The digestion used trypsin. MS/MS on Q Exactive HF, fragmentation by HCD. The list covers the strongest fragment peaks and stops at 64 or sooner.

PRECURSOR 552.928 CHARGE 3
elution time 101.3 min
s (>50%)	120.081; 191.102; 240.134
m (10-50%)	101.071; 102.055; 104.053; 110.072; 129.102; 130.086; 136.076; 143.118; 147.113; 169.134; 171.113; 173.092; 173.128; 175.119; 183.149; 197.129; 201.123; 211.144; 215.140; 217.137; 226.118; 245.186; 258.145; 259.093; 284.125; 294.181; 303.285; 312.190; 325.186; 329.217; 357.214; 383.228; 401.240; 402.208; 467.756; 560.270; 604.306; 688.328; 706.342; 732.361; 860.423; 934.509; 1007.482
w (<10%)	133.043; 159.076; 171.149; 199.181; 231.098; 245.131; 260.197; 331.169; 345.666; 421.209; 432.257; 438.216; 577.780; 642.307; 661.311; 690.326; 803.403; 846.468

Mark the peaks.
- 101.071: immonium Q
- 102.055: immonium E
- 104.053: immonium M
- 120.081: immonium F
- 175.119: y1
- 217.137: a2
- 245.131: b2
- 432.257: y3
- 577.780: y9(2+)
- 604.306: y5
- 642.307: y10(2+)
- 732.361: y6
- 860.423: y7
- 1007.482: y8

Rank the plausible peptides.
IMEEFFQQGDKER [firm]